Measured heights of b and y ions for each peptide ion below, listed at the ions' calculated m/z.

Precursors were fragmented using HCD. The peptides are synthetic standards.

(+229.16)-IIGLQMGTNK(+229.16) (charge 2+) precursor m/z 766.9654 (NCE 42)
343.254 100 b1
376.276 67 y1
456.338 33 b2
490.319 23 y2
513.360 45 b3
591.366 12 y3
626.444 28 b4
648.388 31 y4
754.502 28 b5
779.428 24 y5
885.543 8 b6
907.487 10 y6
942.564 4 b7
1020.571 6 y7
1077.592 10 y8
1190.677 9 y9

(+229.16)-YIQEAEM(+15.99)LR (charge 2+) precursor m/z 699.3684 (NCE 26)
175.119 65 y1
288.203 18 y2
393.234 100 b1
435.238 29 y3
506.318 58 b2
634.376 37 b3
635.318 41 y5
763.419 89 b4
834.456 41 b5
892.419 37 y7
963.498 92 b6
1005.503 65 y8
1110.534 39 b7
1223.618 29 b8

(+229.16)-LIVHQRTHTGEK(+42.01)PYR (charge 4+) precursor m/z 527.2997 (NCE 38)
175.119 31 y1
218.121 16 y3++
303.174 8 y4++
338.182 11 y2
343.254 26 b1
346.736 8 b4++
367.695 2 y5++
396.206 2 y6++
405.582 12 b8+++
410.766 3 b5++
435.235 100 y3
439.265 4 b9+++
446.730 5 y7++
456.338 41 b2
458.272 10 b10+++
488.816 7 b6++
501.286 10 b11+++
517.931 5 y12+++
539.340 5 b7++
555.407 28 b3
557.988 7 b12+++
605.341 20 y4
607.870 18 b8++
643.834 2 y10++
658.393 1 b9++
686.904 3 b10++
692.466 3 b4
707.863 10 y11++
734.383 8 y5
751.425 13 b11++
776.392 8 y12++
791.405 16 y6
825.927 2 y13++
836.478 2 b12++
892.452 4 y7